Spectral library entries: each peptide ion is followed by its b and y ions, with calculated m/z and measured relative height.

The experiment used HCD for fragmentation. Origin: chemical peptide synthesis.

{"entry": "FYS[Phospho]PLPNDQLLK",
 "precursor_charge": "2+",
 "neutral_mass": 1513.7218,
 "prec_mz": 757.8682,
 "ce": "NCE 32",
 "mass_to_charge": [147.113, 260.197, 311.139, 373.281, 414.235, 478.137, 501.340, 519.303, 616.366, 730.409, 827.462, 940.546, 1037.599, 1204.597],
 "intensity": [0.10, 0.07, 0.10, 0.02, 0.12, 0.14, 0.07, 0.03, 0.03, 0.05, 1.00, 0.08, 0.28, 0.04],
 "label": ["y1", "y2", "b2", "y3", "y7++", "b3", "y4", "y9++", "y5", "y6", "y7", "y8", "y9", "y10"]}

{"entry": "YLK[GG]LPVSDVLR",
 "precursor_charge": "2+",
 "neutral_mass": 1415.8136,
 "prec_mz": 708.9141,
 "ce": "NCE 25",
 "mass_to_charge": [175.119, 277.155, 387.271, 502.298, 519.293, 570.840, 589.330, 627.382, 632.377, 688.399, 785.452, 828.498, 898.536, 1140.674, 1242.709],
 "intensity": [0.02, 0.05, 0.02, 0.01, 0.33, 0.32, 0.04, 0.08, 0.41, 0.01, 1.00, 0.02, 0.43, 0.10, 0.01],
 "label": ["y1", "b2", "y3", "y4", "b3", "y9++", "y5", "y10++", "b4", "y6", "y7", "b6", "y8", "y9", "b10"]}

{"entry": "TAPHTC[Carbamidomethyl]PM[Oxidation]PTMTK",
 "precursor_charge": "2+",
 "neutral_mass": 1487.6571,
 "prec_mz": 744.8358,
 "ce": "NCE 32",
 "mass_to_charge": [147.113, 173.092, 248.160, 270.145, 379.201, 407.204, 456.689, 480.249, 508.251, 555.739, 577.301, 610.267, 658.793, 668.282, 694.312, 821.390, 912.370, 981.420, 1082.468, 1219.527, 1316.580],
 "intensity": [0.11, 0.08, 0.21, 0.22, 0.14, 0.11, 0.15, 0.04, 0.09, 0.04, 0.20, 0.26, 1.00, 0.08, 0.05, 0.21, 0.46, 0.17, 0.27, 0.06, 0.04],
 "label": ["y1", "b2", "y2", "b3", "y3", "b4", "b8++", "y4", "b5", "b10++", "y5", "y10++", "y11++", "b6", "y12++", "y7", "b8", "y8", "y9", "y10", "y11"]}

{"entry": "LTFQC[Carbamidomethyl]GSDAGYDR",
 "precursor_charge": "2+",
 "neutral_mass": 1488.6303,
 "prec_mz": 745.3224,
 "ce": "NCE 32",
 "mass_to_charge": [175.119, 215.139, 290.146, 453.209, 490.266, 500.693, 510.231, 564.722, 581.268, 638.257, 650.297, 696.295, 783.327, 840.348, 909.377, 1000.379, 1128.438, 1275.506, 1376.554],
 "intensity": [0.33, 0.16, 0.07, 0.02, 0.02, 0.04, 0.18, 0.02, 0.54, 0.02, 0.02, 0.15, 0.14, 0.69, 0.02, 1.00, 0.26, 0.23, 0.03],
 "label": ["y1", "b2", "y2", "y3", "b4", "y9++", "y4", "y10++", "y5", "y11++", "b5", "y6", "y7", "y8", "b8", "y9", "y10", "y11", "y12"]}

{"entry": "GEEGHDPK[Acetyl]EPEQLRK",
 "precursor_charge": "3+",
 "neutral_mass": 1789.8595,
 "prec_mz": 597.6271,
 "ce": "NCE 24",
 "mass_to_charge": [147.113, 187.071, 272.682, 303.214, 316.114, 385.730, 416.298, 446.693, 450.251, 510.194, 511.215, 544.357, 559.741, 583.830, 624.262, 625.221, 641.344, 673.399, 709.873, 738.384, 770.452, 802.905, 822.884, 892.380, 899.495, 1021.422, 1166.653],
 "intensity": [0.01, 0.22, 0.02, 0.02, 0.04, 1.00, 0.02, 0.23, 0.07, 0.08, 0.44, 0.09, 0.02, 0.83, 0.02, 0.48, 0.13, 0.06, 0.15, 0.30, 0.91, 0.43, 0.08, 0.17, 0.15, 0.43, 0.03],
 "label": ["y1", "b2", "y4++", "y2", "b3", "y6++", "y3", "b8++", "y7++", "b5", "b9++", "y4", "b10++", "y9++", "b11++", "b6", "y10++", "y5", "y11++", "y12++", "y6", "y13++", "b14++", "b8", "y7", "b9", "y9"]}

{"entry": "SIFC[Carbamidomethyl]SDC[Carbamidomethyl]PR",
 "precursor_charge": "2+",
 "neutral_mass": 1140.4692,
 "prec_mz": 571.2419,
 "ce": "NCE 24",
 "mass_to_charge": [201.123, 272.172, 348.192, 397.650, 432.202, 471.184, 508.222, 527.726, 547.229, 634.261, 794.292, 941.360],
 "intensity": [0.29, 0.06, 0.10, 0.07, 0.07, 1.00, 0.02, 0.02, 0.08, 0.44, 0.45, 0.72],
 "label": ["b2", "y2", "b3", "y6++", "y3", "y7++", "b4", "y8++", "y4", "y5", "y6", "y7"]}

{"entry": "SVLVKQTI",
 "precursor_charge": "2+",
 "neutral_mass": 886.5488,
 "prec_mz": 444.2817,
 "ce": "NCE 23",
 "mass_to_charge": [132.102, 187.108, 233.150, 300.192, 351.231, 361.208, 378.734, 399.260, 489.303, 588.372, 655.414, 701.456, 756.461],
 "intensity": [0.11, 0.59, 0.05, 0.19, 0.23, 0.05, 0.02, 0.04, 0.25, 0.44, 0.04, 1.00, 0.12],
 "label": ["y1", "b2", "y2", "b3", "y6++", "y3", "b7++", "b4", "y4", "y5", "b6", "y6", "b7"]}

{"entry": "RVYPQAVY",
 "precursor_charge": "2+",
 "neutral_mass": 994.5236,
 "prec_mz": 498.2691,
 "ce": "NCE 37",
 "mass_to_charge": [182.081, 256.177, 258.650, 281.150, 322.679, 358.198, 419.240, 516.293, 644.352, 715.389, 814.457],
 "intensity": [0.34, 0.06, 0.06, 0.07, 0.12, 0.03, 0.68, 0.04, 0.80, 1.00, 0.11],
 "label": ["y1", "b2", "b4++", "y2", "b5++", "b6++", "b3", "b4", "b5", "b6", "b7"]}

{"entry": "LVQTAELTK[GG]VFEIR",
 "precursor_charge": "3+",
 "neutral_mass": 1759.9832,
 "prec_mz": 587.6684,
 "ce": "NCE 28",
 "mass_to_charge": [175.119, 213.160, 282.661, 288.203, 332.195, 341.218, 417.246, 442.266, 453.264, 503.788, 513.303, 549.811, 560.330, 564.314, 624.851, 642.346, 660.370, 663.382, 710.893, 737.401, 755.430, 774.923, 824.457, 856.477, 905.520, 1006.568, 1098.615, 1119.652, 1248.695, 1319.732, 1420.779],
 "intensity": [0.21, 0.75, 0.03, 0.35, 0.02, 0.18, 0.32, 0.05, 0.20, 0.26, 0.03, 0.03, 0.23, 1.00, 0.13, 0.12, 0.19, 0.76, 0.51, 0.03, 0.05, 0.70, 0.22, 0.03, 0.30, 0.35, 0.01, 0.15, 0.10, 0.10, 0.03],
 "label": ["y1", "b2", "y4++", "y2", "y5++", "b3", "y3", "b4", "y6++", "y7++", "b5", "b9++", "y8++", "y4", "y9++", "b6", "y10++", "y5", "y11++", "b12++", "b7", "y12++", "y13++", "b8", "y6", "y7", "b9", "y8", "y9", "y10", "y11"]}

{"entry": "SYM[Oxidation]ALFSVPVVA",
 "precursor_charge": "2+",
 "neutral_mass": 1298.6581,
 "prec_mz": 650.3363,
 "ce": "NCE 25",
 "mass_to_charge": [189.123, 385.245, 398.138, 469.175, 484.313, 582.259, 718.413, 729.328, 816.360, 915.428, 1012.481, 1111.549],
 "intensity": [0.66, 1.00, 0.09, 0.30, 0.07, 0.27, 0.11, 0.27, 0.12, 0.28, 0.06, 0.11],
 "label": ["y2", "y4", "b3", "b4", "y5", "b5", "y7", "b6", "b7", "b8", "b9", "b10"]}

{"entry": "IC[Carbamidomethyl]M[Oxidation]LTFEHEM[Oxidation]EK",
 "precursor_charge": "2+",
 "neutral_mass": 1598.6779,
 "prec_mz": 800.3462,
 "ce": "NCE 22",
 "mass_to_charge": [147.113, 274.122, 276.155, 421.157, 423.191, 534.241, 552.233, 635.289, 663.789, 689.292, 727.293, 743.804, 782.358, 818.335, 911.400, 965.403, 1048.459, 1066.451, 1179.535, 1326.570],
 "intensity": [0.10, 0.47, 0.09, 0.39, 0.13, 0.23, 0.12, 0.18, 0.55, 0.30, 0.09, 1.00, 0.23, 0.29, 0.11, 0.42, 0.11, 0.60, 0.27, 0.39],
 "label": ["y1", "b2", "y2", "b3", "y3", "b4", "y4", "b5", "y10++", "y5", "b11++", "y11++", "b6", "y6", "b7", "y7", "b8", "y8", "y9", "y10"]}

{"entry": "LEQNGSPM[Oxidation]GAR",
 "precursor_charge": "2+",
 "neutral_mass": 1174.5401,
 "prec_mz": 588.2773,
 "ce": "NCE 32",
 "mass_to_charge": [175.119, 243.134, 246.156, 274.136, 303.178, 317.652, 371.193, 450.213, 467.214, 485.235, 542.257, 547.266, 629.289, 634.298, 691.319, 805.362, 933.421, 1062.463],
 "intensity": [0.10, 0.45, 0.03, 0.30, 0.18, 0.03, 0.15, 0.09, 0.13, 0.03, 0.02, 1.00, 0.02, 0.21, 0.63, 0.70, 0.42, 0.05],
 "label": ["y1", "b2", "y2", "y5++", "y3", "y6++", "b3", "y4", "y9++", "b4", "b5", "y5", "b6", "y6", "y7", "y8", "y9", "y10"]}

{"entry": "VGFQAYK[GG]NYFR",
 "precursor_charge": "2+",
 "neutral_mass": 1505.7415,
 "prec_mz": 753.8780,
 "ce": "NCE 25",
 "mass_to_charge": [157.097, 175.119, 304.166, 322.187, 432.224, 485.251, 502.751, 503.261, 538.270, 593.288, 599.294, 602.299, 666.325, 675.833, 704.344, 841.432, 908.462, 1004.495, 1022.505, 1075.532, 1185.569, 1203.591, 1332.637, 1350.659, 1407.680],
 "intensity": [0.03, 0.14, 0.13, 0.18, 0.23, 0.17, 0.03, 0.20, 0.04, 0.16, 0.42, 0.23, 0.10, 0.47, 0.40, 0.52, 0.13, 0.84, 0.05, 1.00, 0.06, 0.21, 0.05, 0.03, 0.02],
 "label": ["b2", "y1", "b3", "y2", "b4", "y3", "y6++", "b5", "y7++", "b9++", "y4", "y8++", "b6", "y9++", "y10++", "y5", "b7", "y6", "b8", "y7", "b9", "y8", "b10", "y9", "y10"]}